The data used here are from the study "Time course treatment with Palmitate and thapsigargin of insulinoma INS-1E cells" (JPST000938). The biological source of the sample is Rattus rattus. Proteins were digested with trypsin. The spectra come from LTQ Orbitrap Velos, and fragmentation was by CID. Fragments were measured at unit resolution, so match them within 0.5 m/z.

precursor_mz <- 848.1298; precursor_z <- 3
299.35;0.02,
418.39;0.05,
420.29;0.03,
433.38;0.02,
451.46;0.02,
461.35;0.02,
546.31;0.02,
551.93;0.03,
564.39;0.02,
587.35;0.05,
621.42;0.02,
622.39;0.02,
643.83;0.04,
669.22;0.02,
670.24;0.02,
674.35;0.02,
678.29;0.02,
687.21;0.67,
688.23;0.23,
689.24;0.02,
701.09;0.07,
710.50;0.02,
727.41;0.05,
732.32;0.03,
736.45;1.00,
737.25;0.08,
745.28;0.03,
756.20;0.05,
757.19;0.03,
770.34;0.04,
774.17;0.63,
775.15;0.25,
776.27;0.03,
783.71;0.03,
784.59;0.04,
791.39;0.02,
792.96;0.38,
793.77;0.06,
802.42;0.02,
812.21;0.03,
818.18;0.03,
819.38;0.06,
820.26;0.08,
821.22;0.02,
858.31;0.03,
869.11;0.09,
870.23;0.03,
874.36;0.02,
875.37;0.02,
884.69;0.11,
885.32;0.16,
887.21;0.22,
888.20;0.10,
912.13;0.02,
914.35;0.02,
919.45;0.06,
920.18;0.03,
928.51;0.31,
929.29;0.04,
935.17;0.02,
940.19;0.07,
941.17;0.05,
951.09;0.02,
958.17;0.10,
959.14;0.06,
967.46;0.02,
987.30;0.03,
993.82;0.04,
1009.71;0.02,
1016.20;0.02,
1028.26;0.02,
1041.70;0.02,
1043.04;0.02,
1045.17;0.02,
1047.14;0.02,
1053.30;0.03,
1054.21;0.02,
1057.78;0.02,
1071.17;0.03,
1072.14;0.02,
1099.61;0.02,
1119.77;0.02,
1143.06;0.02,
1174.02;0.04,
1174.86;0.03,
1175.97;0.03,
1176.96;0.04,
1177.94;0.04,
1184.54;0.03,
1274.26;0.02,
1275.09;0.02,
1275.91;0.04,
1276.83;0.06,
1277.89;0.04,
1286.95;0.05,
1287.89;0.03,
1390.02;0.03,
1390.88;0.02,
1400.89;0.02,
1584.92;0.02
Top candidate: [iTRAQ8plex]-QIQALEDALNALALSPEQGTR, probability 0.99
Modified residues: an iTRAQ 8-plex tag on the N-terminus
Chemical formula: C102[13C]7H184N31[15N]O37
Precursor mass error: -1.2 ppm
Intensity explained: 63%
Bond coverage: 10 of 20
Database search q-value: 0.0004
Source protein: Transcription termination factor 2 (Ttf2, A0A8I6A6T9)
Position in protein: 453-473
Order not shown by the fragments: Q1-Q3, D7-A11, P16-T20
Peaks accounted for:
| m/z | ion |
|---|---|
| 736.45 | b11 2+ |
| 687.21 | y6 |
| 774.17 | y7 |
| 792.96 | b12 2+ |
| 928.51 | b15 2+ |
| 775.15 | y7 13C |
| 688.23 | y6 13C |
| 887.21 | y8 |
| 885.32 | b14 2+ |
| 888.20 | y8 13C |
| 958.17 | y9 |
| 869.11 | y8-H2O |
| 959.14 | y9 13C |
| 756.20 | y7-H2O |
| 745.28 | b4 |
| 1184.54 | b20 2+ |
| 987.30 | b6 |
| 858.31 | b5 |
| 674.35 | b3 |
| 669.22 | y6-H2O |